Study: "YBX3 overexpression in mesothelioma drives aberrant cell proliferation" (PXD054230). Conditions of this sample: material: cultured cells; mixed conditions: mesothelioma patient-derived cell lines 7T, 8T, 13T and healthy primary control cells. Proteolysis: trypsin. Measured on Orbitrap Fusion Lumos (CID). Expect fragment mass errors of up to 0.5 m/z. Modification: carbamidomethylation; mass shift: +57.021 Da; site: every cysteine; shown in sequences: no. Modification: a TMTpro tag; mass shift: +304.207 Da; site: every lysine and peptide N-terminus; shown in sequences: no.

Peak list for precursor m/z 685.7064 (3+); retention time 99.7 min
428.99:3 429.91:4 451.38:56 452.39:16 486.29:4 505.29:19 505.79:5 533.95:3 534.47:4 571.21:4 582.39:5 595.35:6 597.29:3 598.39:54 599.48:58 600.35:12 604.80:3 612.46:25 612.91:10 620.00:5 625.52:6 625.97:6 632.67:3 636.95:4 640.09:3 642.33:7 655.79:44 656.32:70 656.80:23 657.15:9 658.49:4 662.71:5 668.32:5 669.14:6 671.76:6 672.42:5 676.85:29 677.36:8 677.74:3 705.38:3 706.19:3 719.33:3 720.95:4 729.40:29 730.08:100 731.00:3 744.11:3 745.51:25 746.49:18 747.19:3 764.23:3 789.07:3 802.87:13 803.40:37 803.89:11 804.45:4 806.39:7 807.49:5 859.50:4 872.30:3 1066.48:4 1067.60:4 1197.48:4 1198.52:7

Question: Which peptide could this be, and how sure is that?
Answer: EDGVTPYMIFFK, 99%

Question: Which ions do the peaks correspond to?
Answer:
  451.38 y1
  598.39 y2
  745.51 y3
  625.52 y7++
  705.38 b4
  806.39 b5
  1066.48 b7
  1197.48 b8
  599.48 b8++
  656.32 b9++
  729.40 b10++
  803.40 b11++

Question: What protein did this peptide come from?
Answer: Translationally-controlled tumor protein (TPT1, P13693), residues 153 to 164.